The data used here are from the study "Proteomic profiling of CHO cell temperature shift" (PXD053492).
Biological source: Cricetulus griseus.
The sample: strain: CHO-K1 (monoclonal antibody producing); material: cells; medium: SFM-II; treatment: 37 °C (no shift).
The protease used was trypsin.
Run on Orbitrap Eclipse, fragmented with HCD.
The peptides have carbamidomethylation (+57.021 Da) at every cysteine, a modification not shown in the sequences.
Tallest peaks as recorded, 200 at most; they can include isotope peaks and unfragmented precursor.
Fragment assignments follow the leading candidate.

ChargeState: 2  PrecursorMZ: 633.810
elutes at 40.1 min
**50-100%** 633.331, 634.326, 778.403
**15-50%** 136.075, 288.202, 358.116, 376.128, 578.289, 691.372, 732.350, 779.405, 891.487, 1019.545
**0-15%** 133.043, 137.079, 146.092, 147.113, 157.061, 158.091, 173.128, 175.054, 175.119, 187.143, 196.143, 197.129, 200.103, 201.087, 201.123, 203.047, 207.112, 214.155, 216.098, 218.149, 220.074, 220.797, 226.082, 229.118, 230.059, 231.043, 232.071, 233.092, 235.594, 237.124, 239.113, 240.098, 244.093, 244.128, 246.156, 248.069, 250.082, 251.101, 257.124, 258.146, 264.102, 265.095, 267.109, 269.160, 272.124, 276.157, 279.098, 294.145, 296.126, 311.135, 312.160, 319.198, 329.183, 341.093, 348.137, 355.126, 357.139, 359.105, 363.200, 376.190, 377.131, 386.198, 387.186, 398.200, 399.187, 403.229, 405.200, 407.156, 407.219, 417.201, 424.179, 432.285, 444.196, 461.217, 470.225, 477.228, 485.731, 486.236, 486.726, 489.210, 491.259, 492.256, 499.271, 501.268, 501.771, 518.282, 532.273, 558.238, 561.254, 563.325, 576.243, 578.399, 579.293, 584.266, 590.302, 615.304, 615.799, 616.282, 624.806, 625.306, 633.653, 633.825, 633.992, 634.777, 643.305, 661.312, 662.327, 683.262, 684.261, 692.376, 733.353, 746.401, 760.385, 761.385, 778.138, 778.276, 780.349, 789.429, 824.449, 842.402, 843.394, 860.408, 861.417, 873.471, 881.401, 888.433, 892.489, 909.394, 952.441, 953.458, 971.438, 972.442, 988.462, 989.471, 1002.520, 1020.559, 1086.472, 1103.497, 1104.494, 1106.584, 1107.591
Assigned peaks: y1 175.119, y3 363.200, y4 491.259, y5 578.289, y6 691.372, y7 778.403, y8 891.487, y9 1019.545, y10 1106.584, b2 248.069, b3 376.128, b4 489.210, b5 576.243, y1-NH3 158.091, y8-H2O 873.471, y9-NH3 1002.520, y9-H2O^2+ 501.268, b2-H2O 230.059, b3-H2O 358.116, b3-NH3 359.105, b5-H2O 558.238, a1 133.043, a2 220.074, a3 348.137, a4 461.217, prec-H2O^2+ 624.806, int(IS-CO) 173.128, int(IS) 201.123, int(SQ) 216.098, int(SQI) 329.183, b3 13C 377.131, y9-H2O^2+ 13C 501.771, y5 13C 579.293, prec-H2O^2+ 13C 625.306, y6 13C 692.376, y7 13C 779.405, y8 13C 892.489, y10 13C 1107.591
Best match: CSQISLSQSTR (prob. 0.99)
Modifications: only the fixed ones; Elemental formula: C49H87N17O20S; Bonds covered: 9 of 10; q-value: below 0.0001; Precursor neutral mass: 1265.605 Da
Apparently also in the isolation window: YDQQAEEDLR [z=2] - b2 279.098, y2 288.202, y3 403.229, b3 407.156, y4 532.273, y5 661.312, y6 732.350, y7 860.408, y8 988.462, y9 1103.497